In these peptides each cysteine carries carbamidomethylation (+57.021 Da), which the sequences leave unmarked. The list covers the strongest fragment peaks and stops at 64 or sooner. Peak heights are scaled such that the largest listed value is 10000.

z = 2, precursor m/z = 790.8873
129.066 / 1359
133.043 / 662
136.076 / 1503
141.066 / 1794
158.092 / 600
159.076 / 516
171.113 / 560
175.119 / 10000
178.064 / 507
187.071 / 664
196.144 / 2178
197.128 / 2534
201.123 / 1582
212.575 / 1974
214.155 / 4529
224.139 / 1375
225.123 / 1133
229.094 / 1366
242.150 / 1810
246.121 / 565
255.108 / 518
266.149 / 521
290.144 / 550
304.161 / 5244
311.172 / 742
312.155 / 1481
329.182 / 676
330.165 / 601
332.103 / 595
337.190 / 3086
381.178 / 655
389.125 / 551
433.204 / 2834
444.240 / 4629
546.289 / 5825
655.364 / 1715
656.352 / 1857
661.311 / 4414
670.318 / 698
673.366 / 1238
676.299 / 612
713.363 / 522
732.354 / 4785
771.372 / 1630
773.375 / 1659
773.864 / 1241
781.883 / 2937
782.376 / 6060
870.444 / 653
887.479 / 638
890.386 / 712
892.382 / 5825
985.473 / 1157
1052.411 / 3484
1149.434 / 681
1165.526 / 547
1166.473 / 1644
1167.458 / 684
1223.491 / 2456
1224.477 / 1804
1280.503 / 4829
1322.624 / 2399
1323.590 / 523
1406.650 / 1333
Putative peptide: QLSSYDVDNIRDR
Chance of being right: 99%
PTMs: none; Elemental formula: C65H105N21O25; Monoisotopic mass: 1579.7590 Da; Error: +0.6 ppm; Bond coverage: 6 of 12; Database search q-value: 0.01; From protein: Alpha-2-macroglobulin (SAMN04488557_0061, A0A1I7MTJ3); Residues: 331-343; Neutral mass: 1579.760 Da
Peak identities:
129.066 / 1359 [?]
133.043 / 662 [?]
136.076 / 1503 [Imm-Y]
141.066 / 1794 [?]
158.092 / 600 [y1-NH3]
159.076 / 516 [?]
171.113 / 560 [?]
175.119 / 10000 [y1]
178.064 / 507 [?]
187.071 / 664 [?]
196.144 / 2178 [?]
197.128 / 2534 [?]
201.123 / 1582 [int(LS)]
212.575 / 1974 [?]
214.155 / 4529 [a2]
224.139 / 1375 [b2-H2O]
225.123 / 1133 [b2-NH3]
229.094 / 1366 [?]
242.150 / 1810 [b2]
246.121 / 565 [?]
255.108 / 518 [?]
266.149 / 521 [?]
290.144 / 550 [y2]
304.161 / 5244 [?]
311.172 / 742 [b3-H2O]
312.155 / 1481 [b3-NH3]
329.182 / 676 [b3]
330.165 / 601 [?]
332.103 / 595 [?]
337.190 / 3086 [?]
381.178 / 655 [?]
389.125 / 551 [?]
433.204 / 2834 [?]
444.240 / 4629 [y7²⁺]
546.289 / 5825 [?]
655.364 / 1715 [y5-H2O]
656.352 / 1857 [y5-NH3]
661.311 / 4414 [y11-H2O²⁺]
670.318 / 698 [y11²⁺]
673.366 / 1238 [y5]
676.299 / 612 [b6-H2O]
713.363 / 522 [?]
732.354 / 4785 [?]
771.372 / 1630 [y6-NH3]
773.375 / 1659 [?]
773.864 / 1241 [?]
781.883 / 2937 [parent-H2O²⁺]
782.376 / 6060 [parent-NH3²⁺]
870.444 / 653 [y7-NH3]
887.479 / 638 [y7]
890.386 / 712 [b8-H2O]
892.382 / 5825 [?]
985.473 / 1157 [y8-NH3]
1052.411 / 3484 [?]
1149.434 / 681 [?]
1165.526 / 547 [?]
1166.473 / 1644 [?]
1167.458 / 684 [?]
1223.491 / 2456 [?]
1224.477 / 1804 [?]
1280.503 / 4829 [?]
1322.624 / 2399 [?]
1323.590 / 523 [?]
1406.650 / 1333 [b12]

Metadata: Species: Hyphomicrobium sp. MC8b. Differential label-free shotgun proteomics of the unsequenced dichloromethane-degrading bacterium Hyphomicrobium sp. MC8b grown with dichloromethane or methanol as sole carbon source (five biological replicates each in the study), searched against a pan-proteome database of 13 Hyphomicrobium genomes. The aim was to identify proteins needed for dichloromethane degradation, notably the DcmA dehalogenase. Recorded for this sample: strain: MC8b; material: cells; medium: mineral minimal medium; time: exponential phase; genome: PRJEB40967. The sample was digested using trypsin. MS instrument: Q Exactive HF.